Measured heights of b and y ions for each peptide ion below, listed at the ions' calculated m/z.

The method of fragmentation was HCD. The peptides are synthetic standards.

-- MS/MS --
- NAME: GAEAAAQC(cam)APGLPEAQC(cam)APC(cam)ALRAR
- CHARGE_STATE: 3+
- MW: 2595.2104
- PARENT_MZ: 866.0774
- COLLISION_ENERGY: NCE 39
peak_mz	norm. int.	label
883.943	100	y16^2+
750.364	73	y13^2+
129.066	72	b2
258.108	69	b3
175.119	54	y1
329.146	48	b4
637.316	38	y11^2+
999.477	37	y18^2+
400.183	23	b5
919.462	22	y17^2+
471.220	17	b6
246.156	15	y2
1099.025	14	y20^2+
1063.506	13	y19^2+
843.462	11	y7
835.417	11	y15^2+
914.499	10	y8
1499.721	10	y13
1134.543	9	y21^2+
1273.625	7	y11
601.798	5	y10^2+
1074.530	5	y9
806.906	5	y14^2+
1202.588	5	y10
422.235	4	y7^2+
586.378	4	y5

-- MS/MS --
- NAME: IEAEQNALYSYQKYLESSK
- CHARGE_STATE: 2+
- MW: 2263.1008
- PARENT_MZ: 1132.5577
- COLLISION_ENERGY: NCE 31
peak_mz	norm. int.	label
1395.679	100	y11
1232.616	91	y10
321.177	61	y3
1508.763	55	y12
243.134	54	b2
726.367	46	y6
450.219	44	y4
1011.494	42	y17^2+
756.352	41	b7
563.304	41	y5
854.462	36	y7
314.171	35	b3
1145.584	33	y9
1579.800	31	y13
1693.843	28	y14
443.214	26	b4
982.520	26	y8
234.145	22	y2
911.455	19	y15^2+
975.976	16	y16^2+
1076.016	16	y18^2+
869.436	16	b8
685.315	15	b6
571.272	13	b5
1701.812	11	b14
147.113	10	y1
847.425	8	y14^2+
1032.500	8	b9
1943.938	5	b16
1814.896	5	b15
1119.532	5	b10
851.410	4	b14^2+
754.885	3	y12^2+
1821.902	3	y15

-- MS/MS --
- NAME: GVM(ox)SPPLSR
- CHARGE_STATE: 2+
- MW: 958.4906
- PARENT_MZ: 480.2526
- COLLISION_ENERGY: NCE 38
peak_mz	norm. int.	label
569.341	100	y5
656.373	75	y6
472.288	56	y4
157.097	34	b2
285.174	25	y5^2+
175.119	19	y1
304.133	14	b3
803.408	11	y7
375.235	9	y3
262.151	7	y2
236.648	4	y4^2+
785.386	3	b8
391.165	1	b4
402.208	1	y7^2+

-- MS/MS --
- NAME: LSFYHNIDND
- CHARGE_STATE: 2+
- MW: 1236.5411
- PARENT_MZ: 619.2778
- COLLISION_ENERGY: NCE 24
peak_mz	norm. int.	label
201.123	100	b2
134.045	96	y1
990.468	94	b8
248.088	80	y2
875.441	74	b7
762.357	60	b6
1124.464	48	y9
495.738	41	b8^2+
1037.432	40	y8
552.759	36	b9^2+
363.115	34	y3

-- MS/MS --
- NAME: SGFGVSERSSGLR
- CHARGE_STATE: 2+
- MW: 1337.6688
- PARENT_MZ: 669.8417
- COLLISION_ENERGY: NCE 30
peak_mz	norm. int.	label
175.119	100	y1
1164.564	73	b12
349.151	52	b4
338.198	45	y6^2+
519.289	27	y5
1051.480	25	b11
292.129	12	b3
597.815	12	y11^2+
675.390	11	y6
820.395	11	b8
626.326	10	y12^2+
448.219	9	b5
432.257	8	y4
524.281	7	y10^2+

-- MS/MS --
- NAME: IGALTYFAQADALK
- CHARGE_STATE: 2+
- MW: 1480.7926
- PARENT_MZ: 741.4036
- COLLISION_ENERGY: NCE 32
peak_mz	norm. int.	label
242.150	100	b3
1127.573	75	y10
863.462	67	y8
1026.526	65	y9
171.113	54	b2
716.394	47	y7
517.298	20	y5
645.357	16	y6
446.261	14	y4
1368.716	13	y13
331.234	13	y3
1240.657	12	y11
147.113	10	y1
260.197	6	y2
355.234	5	b4
456.282	4	b5
1311.694	4	y12
513.766	3	y9^2+
1222.610	2	b12
619.345	2	b6

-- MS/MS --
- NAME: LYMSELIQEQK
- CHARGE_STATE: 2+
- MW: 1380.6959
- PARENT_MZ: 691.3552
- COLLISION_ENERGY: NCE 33
peak_mz	norm. int.	label
277.155	100	b2
974.515	65	y8
1105.556	62	y9
532.273	41	y4
645.357	36	y5
758.441	29	y6
404.214	21	y3
887.483	20	y7
275.171	16	y2
147.113	14	y1
1268.619	10	y10
737.354	6	b6
408.195	5	b3
624.270	4	b5
850.438	3	b7
495.227	2	b4
553.282	2	y9^2+

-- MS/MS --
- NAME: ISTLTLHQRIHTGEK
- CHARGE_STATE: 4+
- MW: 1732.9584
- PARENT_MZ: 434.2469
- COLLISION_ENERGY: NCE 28
peak_mz	norm. int.	label
434.225	100	y4
660.363	87	y11^2+
716.905	72	y12^2+
540.965	54	y14^3+
553.297	40	y9^2+
478.272	25	y12^3+
511.955	24	y13^3+
147.113	20	y1
609.839	18	y10^2+
201.123	12	b2
484.767	8	y8^2+
440.577	6	y11^3+
767.428	5	y13^2+
333.177	5	y3
571.283	5	y5
529.958	4	b14^3+
276.155	2	y2
406.895	2	y10^3+

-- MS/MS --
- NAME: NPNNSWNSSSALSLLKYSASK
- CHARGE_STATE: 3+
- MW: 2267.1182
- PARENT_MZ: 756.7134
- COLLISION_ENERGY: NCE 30
peak_mz	norm. int.	label
778.420	100	y15^2+
996.572	94	y9
914.976	79	y17^2+
871.460	73	y16^2+
971.997	73	y18^2+
721.398	70	y14^2+
683.372	60	y6
212.103	53	b2
796.456	49	y7
1109.656	37	y10
147.113	37	y1
234.145	33	y2
1029.019	32	y19^2+
677.882	31	y13^2+
527.221	31	b5
498.790	29	y9^2+
909.540	28	y8
326.146	26	b3
634.366	24	y12^2+
392.214	24	y4
440.189	17	b4
1267.726	16	y12
305.182	16	y3
398.732	10	y7^2+

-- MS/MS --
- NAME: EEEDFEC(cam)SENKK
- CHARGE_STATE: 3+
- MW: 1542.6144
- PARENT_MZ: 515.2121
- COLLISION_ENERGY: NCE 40
peak_mz	norm. int.	label
765.356	100	y6
605.325	72	y5
894.399	47	y7
147.113	39	y1
521.237	39	y8^2+
389.251	39	y3
383.182	28	y6^2+
275.208	24	y2
578.751	21	y9^2+
447.703	21	y7^2+
518.293	16	y4
259.092	13	b2
1041.467	13	y8
503.162	9	b4
303.166	6	y5^2+
643.272	5	y10^2+

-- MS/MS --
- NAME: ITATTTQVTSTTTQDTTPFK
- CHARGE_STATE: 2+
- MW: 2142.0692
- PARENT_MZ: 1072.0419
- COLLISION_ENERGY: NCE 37
peak_mz	norm. int.	label
391.234	100	y3
1327.638	28	y12
492.282	27	y4
215.139	23	b2
593.329	23	y5
294.181	22	y2
708.356	20	y6
1226.590	17	y11
1426.706	15	y13
147.113	13	y1
937.463	12	y8
1038.510	11	y9
1139.558	9	y10
387.224	8	b4
836.415	6	y7